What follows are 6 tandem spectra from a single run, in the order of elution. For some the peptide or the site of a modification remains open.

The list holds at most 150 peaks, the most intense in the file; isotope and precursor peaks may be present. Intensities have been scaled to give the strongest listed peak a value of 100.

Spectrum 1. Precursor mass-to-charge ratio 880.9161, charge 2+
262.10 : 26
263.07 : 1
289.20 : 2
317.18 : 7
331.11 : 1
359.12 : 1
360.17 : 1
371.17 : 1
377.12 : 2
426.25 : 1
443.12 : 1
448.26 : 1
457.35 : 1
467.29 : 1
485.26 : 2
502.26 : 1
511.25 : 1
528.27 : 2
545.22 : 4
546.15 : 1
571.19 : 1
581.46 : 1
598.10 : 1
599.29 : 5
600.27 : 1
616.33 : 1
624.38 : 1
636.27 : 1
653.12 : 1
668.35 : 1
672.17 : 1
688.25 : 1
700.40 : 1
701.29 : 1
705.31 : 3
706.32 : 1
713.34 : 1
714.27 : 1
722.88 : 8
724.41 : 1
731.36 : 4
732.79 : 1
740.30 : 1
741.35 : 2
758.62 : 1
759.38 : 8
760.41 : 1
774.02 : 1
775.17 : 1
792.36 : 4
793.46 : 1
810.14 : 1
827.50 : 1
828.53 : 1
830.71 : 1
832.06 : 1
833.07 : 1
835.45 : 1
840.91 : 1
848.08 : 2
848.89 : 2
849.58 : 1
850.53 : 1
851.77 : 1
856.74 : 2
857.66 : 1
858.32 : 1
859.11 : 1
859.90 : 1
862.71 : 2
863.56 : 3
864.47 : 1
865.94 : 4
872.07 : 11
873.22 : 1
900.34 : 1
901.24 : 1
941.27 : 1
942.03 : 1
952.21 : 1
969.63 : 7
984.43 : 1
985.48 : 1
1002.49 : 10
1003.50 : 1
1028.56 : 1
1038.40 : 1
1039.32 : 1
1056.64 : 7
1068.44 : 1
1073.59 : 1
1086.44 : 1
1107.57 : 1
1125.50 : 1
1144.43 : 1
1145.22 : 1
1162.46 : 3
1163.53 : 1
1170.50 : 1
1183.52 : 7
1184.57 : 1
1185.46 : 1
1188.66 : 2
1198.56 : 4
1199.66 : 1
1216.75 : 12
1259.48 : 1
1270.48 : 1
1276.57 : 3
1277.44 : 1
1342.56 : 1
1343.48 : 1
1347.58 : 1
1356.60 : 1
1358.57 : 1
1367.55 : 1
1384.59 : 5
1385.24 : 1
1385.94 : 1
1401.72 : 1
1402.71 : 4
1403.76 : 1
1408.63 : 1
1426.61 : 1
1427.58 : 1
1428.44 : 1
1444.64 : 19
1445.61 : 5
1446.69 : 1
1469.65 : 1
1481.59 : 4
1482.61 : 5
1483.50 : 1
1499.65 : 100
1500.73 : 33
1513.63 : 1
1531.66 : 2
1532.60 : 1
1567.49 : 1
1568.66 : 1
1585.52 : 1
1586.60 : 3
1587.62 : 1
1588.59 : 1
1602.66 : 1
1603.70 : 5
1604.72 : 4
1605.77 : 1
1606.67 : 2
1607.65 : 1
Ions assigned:
| m/z | ion |
|---|---|
| 262.10 | y2 +SR |
| 377.12 | y3 +N(+0.98) |
| 545.22 | y5 +PA |
| 705.31 | y6 +C(+57.02) |
| 792.36 | y7 +S |
| 1002.49 | y9 +PL |
| 1162.46 | y10 +C(+57.02) |
| 1276.57 | y11 +N |
| 1444.64 | y13 +PA |
| 722.88 | y13++ |
| 317.18 | b1 +(+229.16)-S |
| 485.26 | b3 +PA |
| 599.29 | b4 +N |
| 759.38 | b5 +C(+57.02) |
| 969.63 | b7 +PL |
| 1056.64 | b8 +S |
| 1216.75 | b9 +C(+57.02) |
| 1384.59 | b11 +PA |
| 1499.65 | b12 +N(+0.98) |
| 1586.60 | b13 +S |
| 1198.56 | b9-H2O |
| 1481.59 | b12-H2O |
| 1482.61 | b12-NH3 |
| 731.36 | a5 |
| 872.07 | p-H2O++ |
| 546.15 | y5 isotope |
| 600.27 | b4 isotope |
| 706.32 | y6 isotope |
| 760.41 | b5 isotope |
| 793.46 | y7 isotope |
| 1003.50 | y9 isotope |
| 1163.53 | y10 isotope |
| 1199.66 | b9-H2O isotope |
| 1277.44 | y11 isotope |
| 1445.61 | y13 isotope |
| 1483.50 | b12-NH3 isotope |
| 1500.73 | b12 isotope |
| 1587.62 | b13 isotope |
Best hit: (+229.16)-SPANC(+57.02)PLSC(+57.02)PAN(+0.98)SR, 99%
Chemical formula: C68[13C]4H118N21[15N]O25S2
Precursor error: -0.5 ppm
Stretches of unproven order: P2-A3, P6-L7, P10-A11

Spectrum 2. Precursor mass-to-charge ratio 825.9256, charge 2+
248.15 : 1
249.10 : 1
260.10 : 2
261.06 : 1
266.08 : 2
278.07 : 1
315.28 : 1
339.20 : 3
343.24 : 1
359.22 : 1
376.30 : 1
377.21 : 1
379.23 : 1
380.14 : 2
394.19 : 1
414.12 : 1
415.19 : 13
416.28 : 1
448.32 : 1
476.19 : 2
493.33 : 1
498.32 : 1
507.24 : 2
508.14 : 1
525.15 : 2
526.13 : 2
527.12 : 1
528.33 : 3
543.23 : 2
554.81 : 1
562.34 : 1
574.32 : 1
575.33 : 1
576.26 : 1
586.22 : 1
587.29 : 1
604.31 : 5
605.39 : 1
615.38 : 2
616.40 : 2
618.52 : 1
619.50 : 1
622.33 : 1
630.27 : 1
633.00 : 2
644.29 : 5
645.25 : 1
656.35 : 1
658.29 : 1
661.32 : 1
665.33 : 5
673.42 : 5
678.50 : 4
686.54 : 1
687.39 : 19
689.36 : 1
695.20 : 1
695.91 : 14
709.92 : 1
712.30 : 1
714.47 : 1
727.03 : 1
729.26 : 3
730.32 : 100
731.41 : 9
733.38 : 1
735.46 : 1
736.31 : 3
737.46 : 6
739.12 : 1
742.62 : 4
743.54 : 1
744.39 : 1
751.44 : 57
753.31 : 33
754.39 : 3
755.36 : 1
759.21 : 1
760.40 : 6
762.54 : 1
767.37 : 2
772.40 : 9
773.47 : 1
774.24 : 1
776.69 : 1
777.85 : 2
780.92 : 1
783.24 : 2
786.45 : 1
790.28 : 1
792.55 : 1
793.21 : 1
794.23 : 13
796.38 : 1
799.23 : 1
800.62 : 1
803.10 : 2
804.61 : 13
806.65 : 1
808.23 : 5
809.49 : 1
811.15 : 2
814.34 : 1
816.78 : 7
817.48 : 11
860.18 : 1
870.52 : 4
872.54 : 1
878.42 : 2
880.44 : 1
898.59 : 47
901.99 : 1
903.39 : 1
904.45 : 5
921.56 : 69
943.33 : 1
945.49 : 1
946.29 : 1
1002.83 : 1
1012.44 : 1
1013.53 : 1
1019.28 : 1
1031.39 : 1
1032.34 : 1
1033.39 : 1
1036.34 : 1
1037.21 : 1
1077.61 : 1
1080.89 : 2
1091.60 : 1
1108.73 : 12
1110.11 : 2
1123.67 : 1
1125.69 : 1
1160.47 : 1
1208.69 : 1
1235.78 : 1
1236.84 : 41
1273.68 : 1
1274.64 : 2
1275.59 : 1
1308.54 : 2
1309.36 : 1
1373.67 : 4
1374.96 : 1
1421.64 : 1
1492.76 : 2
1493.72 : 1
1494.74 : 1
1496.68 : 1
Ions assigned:
| m/z | ion |
|---|---|
| 415.19 | y3 +HQM |
| 543.23 | y4 +Q |
| 753.31 | y6 +PL |
| 921.56 | y8 +PA |
| 528.33 | b3 +(+229.16)-LGQ |
| 615.38 | b4 +S |
| 730.32 | b5 +D |
| 898.59 | b7 +PA |
| 1108.73 | b9 +PL |
| 1236.84 | b10 +Q |
| 1373.67 | b11 +H |
| 687.39 | b11++ |
| 751.44 | b12++ +Q |
| 525.15 | y4-H2O |
| 526.13 | y4-NH3 |
| 736.31 | y6-NH3 |
| 904.45 | y8-NH3 |
| 870.52 | a7 |
| 416.28 | y3 isotope |
| 527.12 | y4-NH3 isotope |
| 731.41 | b5 isotope |
| 754.39 | y6 isotope |
Best hit: (+229.16)-LGQSDPAPLQHQM, 99%
Chemical formula: C68[13C]4H116N19[15N]O22S
Precursor error: -1.9 ppm
Stretches of unproven order: L1-Q3, P6-A7, P8-L9

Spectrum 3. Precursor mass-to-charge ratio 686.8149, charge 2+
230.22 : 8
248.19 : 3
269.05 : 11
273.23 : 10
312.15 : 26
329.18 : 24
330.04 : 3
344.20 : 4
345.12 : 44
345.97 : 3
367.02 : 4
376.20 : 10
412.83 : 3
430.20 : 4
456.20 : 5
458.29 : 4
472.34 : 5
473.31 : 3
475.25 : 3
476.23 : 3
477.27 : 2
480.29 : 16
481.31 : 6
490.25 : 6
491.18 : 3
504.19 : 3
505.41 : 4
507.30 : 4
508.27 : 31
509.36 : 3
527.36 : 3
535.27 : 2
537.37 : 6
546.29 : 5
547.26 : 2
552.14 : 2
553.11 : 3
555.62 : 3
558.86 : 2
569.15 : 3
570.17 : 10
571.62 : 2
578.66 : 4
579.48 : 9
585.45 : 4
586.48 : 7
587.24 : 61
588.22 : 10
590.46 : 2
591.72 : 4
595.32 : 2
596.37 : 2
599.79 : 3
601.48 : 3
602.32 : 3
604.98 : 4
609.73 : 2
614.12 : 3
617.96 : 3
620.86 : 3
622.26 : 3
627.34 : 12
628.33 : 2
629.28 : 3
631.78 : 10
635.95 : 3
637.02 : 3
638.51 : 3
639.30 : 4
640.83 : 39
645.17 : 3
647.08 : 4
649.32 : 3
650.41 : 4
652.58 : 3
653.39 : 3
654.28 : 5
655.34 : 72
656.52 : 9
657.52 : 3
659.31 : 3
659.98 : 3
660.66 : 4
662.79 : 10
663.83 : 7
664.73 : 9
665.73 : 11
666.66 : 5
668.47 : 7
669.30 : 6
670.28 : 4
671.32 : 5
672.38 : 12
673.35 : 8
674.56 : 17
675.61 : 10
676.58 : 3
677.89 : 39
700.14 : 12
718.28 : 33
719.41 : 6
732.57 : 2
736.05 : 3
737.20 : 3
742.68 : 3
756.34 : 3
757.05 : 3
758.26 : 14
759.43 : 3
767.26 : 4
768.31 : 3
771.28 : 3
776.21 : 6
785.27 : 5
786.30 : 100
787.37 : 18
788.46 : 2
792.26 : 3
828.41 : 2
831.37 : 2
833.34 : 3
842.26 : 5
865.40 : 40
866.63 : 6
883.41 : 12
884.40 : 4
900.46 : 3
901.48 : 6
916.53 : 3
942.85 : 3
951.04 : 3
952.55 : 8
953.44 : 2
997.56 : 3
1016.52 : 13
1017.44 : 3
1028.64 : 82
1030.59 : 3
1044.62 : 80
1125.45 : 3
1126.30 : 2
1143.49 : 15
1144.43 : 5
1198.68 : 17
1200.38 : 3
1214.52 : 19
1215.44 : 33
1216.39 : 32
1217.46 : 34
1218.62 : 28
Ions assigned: -
Best hit: unknown

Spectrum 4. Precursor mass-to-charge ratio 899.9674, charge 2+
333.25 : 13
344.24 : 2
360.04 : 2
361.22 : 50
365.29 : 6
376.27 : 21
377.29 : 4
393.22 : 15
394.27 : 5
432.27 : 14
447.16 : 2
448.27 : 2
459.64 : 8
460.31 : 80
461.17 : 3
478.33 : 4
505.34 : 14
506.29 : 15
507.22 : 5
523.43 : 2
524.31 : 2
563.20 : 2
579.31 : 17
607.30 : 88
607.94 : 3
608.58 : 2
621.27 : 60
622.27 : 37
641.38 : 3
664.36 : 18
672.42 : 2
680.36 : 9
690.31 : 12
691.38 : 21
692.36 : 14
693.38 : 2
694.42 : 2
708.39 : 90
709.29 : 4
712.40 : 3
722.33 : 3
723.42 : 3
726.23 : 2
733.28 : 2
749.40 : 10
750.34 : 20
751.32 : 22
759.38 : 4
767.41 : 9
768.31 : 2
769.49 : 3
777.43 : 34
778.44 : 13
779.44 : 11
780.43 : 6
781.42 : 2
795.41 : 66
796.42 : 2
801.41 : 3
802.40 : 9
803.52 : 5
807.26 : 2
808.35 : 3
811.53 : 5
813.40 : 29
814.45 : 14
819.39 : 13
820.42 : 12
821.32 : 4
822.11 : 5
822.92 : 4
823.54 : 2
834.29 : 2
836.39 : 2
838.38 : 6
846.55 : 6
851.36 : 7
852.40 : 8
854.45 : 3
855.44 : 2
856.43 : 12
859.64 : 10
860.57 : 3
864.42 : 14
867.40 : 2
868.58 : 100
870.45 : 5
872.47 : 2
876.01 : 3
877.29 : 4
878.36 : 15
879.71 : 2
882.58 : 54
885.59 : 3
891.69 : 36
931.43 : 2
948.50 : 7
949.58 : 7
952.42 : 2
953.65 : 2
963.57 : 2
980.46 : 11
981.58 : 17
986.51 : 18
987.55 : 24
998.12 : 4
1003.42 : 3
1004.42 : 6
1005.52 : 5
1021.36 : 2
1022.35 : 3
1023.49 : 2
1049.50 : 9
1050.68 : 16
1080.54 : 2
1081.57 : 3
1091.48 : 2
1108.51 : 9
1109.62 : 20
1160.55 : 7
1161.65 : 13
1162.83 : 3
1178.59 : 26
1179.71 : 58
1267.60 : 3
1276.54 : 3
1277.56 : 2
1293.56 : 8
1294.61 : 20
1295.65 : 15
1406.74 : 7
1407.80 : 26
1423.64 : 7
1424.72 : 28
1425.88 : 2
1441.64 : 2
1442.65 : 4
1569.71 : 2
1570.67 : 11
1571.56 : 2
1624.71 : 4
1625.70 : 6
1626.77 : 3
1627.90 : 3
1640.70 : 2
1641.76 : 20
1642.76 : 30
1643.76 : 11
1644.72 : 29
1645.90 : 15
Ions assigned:
| m/z | ion |
|---|---|
| 376.27 | y1 +K(+229.16) |
| 505.34 | y2 +E |
| 691.38 | y3 +W |
| 819.39 | y4 +Q |
| 948.50 | y5 +E |
| 1049.50 | y6 +T |
| 1178.59 | y7 +E |
| 1293.56 | y8 +D |
| 1406.74 | y9 +L |
| 393.22 | b1 +(+229.16)-Y |
| 506.29 | b2 +L |
| 621.27 | b3 +D |
| 750.34 | b4 +E |
| 851.36 | b5 +T |
| 980.46 | b6 +E |
| 1108.51 | b7 +Q |
| 1294.61 | b8 +W |
| 1423.64 | b9 +E |
| 801.41 | y4-H2O |
| 802.40 | y4-NH3 |
| 1160.55 | y7-H2O |
| 1091.48 | b7-NH3 |
| 365.29 | a1 |
| 478.33 | a2 |
| 722.33 | a4 |
| 377.29 | y1 isotope |
| 394.27 | b1 isotope |
| 507.22 | b2 isotope |
| 803.52 | y4-NH3 isotope |
| 1295.65 | b8 isotope |
Best hit: (+229.16)-YLDETEQWEK(+229.16), 99%
Chemical formula: C76[13C]8H125N15[15N]2O26
Precursor error: +0.7 ppm
Stretches of unproven order: none

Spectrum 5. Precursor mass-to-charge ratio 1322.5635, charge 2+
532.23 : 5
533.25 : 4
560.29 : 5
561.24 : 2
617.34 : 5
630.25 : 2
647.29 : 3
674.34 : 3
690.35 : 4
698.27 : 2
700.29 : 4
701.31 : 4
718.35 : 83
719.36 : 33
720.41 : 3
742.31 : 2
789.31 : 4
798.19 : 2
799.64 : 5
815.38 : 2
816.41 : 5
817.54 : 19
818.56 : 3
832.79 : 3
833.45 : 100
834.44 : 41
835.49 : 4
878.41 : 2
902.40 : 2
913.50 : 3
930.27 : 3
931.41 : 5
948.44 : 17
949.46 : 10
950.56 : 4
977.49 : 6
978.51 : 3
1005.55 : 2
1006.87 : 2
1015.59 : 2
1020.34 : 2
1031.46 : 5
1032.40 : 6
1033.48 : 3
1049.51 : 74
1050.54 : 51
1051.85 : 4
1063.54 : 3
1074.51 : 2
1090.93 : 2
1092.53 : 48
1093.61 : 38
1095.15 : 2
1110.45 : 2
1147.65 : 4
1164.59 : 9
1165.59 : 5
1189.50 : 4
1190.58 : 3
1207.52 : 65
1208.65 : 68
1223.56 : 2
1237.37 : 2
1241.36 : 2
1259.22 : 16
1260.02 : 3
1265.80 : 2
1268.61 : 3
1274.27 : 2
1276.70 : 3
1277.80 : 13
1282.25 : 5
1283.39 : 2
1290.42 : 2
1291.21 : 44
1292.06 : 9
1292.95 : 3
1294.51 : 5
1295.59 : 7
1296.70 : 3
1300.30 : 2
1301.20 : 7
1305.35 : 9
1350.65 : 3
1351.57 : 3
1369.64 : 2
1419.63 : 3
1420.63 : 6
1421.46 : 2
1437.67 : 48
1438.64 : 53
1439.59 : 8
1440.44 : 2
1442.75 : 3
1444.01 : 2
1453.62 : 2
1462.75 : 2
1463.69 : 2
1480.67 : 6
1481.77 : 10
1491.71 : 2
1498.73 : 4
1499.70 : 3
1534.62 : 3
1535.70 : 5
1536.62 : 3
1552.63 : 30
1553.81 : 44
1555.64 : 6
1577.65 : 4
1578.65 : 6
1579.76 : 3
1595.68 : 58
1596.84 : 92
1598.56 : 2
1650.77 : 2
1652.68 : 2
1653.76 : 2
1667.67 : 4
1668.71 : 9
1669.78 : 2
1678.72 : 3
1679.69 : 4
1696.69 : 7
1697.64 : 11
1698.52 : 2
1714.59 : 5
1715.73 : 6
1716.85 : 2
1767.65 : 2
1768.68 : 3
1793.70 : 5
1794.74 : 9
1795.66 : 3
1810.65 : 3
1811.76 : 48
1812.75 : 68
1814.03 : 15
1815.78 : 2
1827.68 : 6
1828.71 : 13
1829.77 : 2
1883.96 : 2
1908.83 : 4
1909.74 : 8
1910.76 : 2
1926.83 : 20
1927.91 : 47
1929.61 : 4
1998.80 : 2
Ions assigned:
| m/z | ion |
|---|---|
| 647.29 | y5 |
| 833.45 | y7 +DA |
| 948.44 | y8 +N(+0.98) |
| 1049.51 | y9 +T |
| 1164.59 | y10 +D |
| 1350.65 | y11 +W |
| 1437.67 | y12 +S |
| 1552.63 | y13 +D |
| 1667.67 | y14 +D |
| 1827.68 | y15 +C(+57.02) |
| 560.29 | b3 +(+229.16)-GSW |
| 617.34 | b4 +G |
| 817.54 | b6 +TV |
| 977.49 | b7 +C(+57.02) |
| 1092.53 | b8 +D |
| 1207.52 | b9 +D |
| 1294.51 | b10 +S |
| 1480.67 | b11 +W |
| 1595.68 | b12 +D |
| 1696.69 | b13 +T |
| 1811.76 | b14 +N(+0.98) |
| 815.38 | y7-H2O |
| 816.41 | y7-NH3 |
| 931.41 | y8-NH3 |
| 1031.46 | y9-H2O |
| 1419.63 | y12-H2O |
| 1420.63 | y12-NH3 |
| 1534.62 | y13-H2O |
| 1535.70 | y13-NH3 |
| 1810.65 | y15-NH3 |
| 1074.51 | b8-H2O |
| 1189.50 | b9-H2O |
| 1462.75 | b11-H2O |
| 1577.65 | b12-H2O |
| 1678.72 | b13-H2O |
| 1793.70 | b14-H2O |
| 1794.74 | b14-NH3 |
| 690.35 | a5 |
| 1668.71 | a13 |
| 718.35 | y6 or b5 |
| 1926.83 | y16 or b15 |
| 561.24 | b3 isotope |
| 818.56 | b6 isotope |
| 834.44 | y7 isotope |
| 978.51 | b7 isotope |
| 1050.54 | y9 isotope |
| 1093.61 | b8 isotope |
| 1165.59 | y10 isotope |
| 1190.58 | b9-H2O isotope |
| 1421.46 | y12-NH3 isotope |
| 1438.64 | y12 isotope |
| 1463.69 | b11-H2O isotope |
| 1536.62 | y13-NH3 isotope |
| 1795.66 | b14-NH3 isotope |
Best hit: (+229.16)-GSWGTVC(+57.02)DDSWDTN(+0.98)DANVVC(+57.02)R, 80%; or (+229.16)-GSWGTVC(+57.02)DDSWDTNDAN(+0.98)VVC(+57.02)R, 15%
Too few site-determining ions to place the modification firmly.

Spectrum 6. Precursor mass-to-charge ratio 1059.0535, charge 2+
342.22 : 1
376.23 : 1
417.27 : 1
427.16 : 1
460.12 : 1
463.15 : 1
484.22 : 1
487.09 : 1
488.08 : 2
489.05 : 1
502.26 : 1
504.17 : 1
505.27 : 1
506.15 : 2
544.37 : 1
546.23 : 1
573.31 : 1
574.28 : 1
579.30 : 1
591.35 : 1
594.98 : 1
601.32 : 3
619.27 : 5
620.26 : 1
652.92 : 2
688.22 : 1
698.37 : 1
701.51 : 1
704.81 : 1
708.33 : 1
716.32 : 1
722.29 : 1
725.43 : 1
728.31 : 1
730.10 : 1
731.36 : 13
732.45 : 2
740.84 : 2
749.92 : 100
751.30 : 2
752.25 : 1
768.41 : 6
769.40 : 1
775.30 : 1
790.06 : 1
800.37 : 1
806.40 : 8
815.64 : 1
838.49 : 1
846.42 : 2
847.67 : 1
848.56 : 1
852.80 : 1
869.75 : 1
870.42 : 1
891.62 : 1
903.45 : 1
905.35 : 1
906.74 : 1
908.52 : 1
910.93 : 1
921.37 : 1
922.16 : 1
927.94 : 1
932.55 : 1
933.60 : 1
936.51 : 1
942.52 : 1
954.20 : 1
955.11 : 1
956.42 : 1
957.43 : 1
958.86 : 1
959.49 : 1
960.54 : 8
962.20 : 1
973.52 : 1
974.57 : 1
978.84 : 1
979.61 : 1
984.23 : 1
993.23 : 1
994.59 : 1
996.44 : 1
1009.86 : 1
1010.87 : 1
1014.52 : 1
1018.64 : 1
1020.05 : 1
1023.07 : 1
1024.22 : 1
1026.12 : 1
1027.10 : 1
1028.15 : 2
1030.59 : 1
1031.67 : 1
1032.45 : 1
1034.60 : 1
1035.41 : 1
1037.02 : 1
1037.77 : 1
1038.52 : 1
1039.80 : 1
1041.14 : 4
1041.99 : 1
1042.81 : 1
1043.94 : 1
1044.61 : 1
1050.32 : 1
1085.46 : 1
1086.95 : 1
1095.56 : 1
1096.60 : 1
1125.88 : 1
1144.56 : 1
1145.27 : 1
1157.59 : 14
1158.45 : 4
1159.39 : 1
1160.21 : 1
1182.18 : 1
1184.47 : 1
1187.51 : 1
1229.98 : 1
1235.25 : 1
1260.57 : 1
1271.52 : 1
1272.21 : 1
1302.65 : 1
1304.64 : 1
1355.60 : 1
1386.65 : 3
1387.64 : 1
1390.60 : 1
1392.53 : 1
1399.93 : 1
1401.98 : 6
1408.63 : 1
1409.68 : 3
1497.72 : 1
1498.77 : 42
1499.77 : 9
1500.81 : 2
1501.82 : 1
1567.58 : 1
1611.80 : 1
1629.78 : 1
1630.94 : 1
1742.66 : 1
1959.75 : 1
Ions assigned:
| m/z | ion |
|---|---|
| 731.36 | y4 |
| 846.42 | y5 +D |
| 1157.59 | y8 +PTL |
| 1498.77 | y11 +PPF |
| 749.92 | y11++ |
| 806.40 | y12++ +L |
| 619.27 | b6 |
| 960.54 | b9 +PPF |
| 1386.65 | b13 |
| 601.32 | b6-H2O |
| 620.26 | b6 isotope |
| 732.45 | y4 isotope |
| 1387.64 | b13 isotope |
| 1499.77 | y11 isotope |
Best hit: SDVGFLPPFPTLDPEEK(+229.16), 99%
Chemical formula: C96[13C]4H150N19[15N]O30
Precursor error: -0.3 ppm
Stretches of unproven order: S1-F5, P7-F9, P10-L12, P14-K17

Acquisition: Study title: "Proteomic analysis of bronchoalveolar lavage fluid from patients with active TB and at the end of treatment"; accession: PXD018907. The origin of the sample is Homo sapiens. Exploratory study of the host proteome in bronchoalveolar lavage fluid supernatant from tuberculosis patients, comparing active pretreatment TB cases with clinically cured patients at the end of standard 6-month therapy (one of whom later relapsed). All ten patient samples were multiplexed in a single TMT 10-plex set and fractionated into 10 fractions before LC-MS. Conditions of this sample: material: bronchoalveolar lavage fluid supernatant; mixed groups: active TB pretreatment and end of treatment in one TMT set; extract: albumin and IgG depleted, C18 StageTip fractionated peptides; fraction: fraction 3. The proteins were cleaved with trypsin. Peptides were fragmented with CID and the spectra were recorded on Orbitrap Fusion Lumos. Expect fragment mass errors of up to 0.5 m/z.